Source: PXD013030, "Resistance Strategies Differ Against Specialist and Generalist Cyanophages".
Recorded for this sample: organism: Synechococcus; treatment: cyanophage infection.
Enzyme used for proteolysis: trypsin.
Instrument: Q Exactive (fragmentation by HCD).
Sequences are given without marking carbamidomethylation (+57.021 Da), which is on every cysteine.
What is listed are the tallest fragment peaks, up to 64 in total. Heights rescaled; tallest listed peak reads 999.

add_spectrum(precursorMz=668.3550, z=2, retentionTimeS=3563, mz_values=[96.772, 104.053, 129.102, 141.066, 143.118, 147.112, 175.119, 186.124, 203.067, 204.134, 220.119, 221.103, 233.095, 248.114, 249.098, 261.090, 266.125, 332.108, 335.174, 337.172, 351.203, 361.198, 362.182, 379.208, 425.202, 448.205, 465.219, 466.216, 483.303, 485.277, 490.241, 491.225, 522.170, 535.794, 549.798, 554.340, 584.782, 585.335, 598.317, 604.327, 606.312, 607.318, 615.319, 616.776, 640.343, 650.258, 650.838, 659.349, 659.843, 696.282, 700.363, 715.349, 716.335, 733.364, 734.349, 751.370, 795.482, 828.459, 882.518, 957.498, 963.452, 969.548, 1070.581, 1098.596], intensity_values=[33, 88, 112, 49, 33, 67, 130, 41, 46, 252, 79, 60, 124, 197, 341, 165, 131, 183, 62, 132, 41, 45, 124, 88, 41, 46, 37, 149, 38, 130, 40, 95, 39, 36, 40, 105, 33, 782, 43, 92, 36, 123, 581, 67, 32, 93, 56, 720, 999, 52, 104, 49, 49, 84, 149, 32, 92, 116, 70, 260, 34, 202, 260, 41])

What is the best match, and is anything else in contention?
QHIEKDPALER (confidence 99%)

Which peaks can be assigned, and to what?
ion	m/z
parent-NH3++	659.843
y5	585.335
parent-H2O++	659.349
b2-NH3	249.098
y9	1070.581
y8	957.498
b2-H2O	248.114
b6-NH3	734.349
b2	266.125
y1	175.119
b3-NH3	362.182
y7	828.459
y6	700.363
b4-NH3	491.225
y10++	604.327
b3	379.208
b6-H2O	733.364
b3-H2O	361.198
b4-H2O	490.241
y9++	535.794
b6	751.370

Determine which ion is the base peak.
It is parent-NH3++ at m/z 659.843: the whole peptide after loss of ammonia.

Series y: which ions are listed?
y1, y5, y6, y7, y8, y9 and y10.

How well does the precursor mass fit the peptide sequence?
The m/z calculates to 668.3544, so the error is +0.9 ppm.

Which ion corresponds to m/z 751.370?
Peak m/z 751.370 -> b6: the first 6 residues (QHIEKD), charge 1+.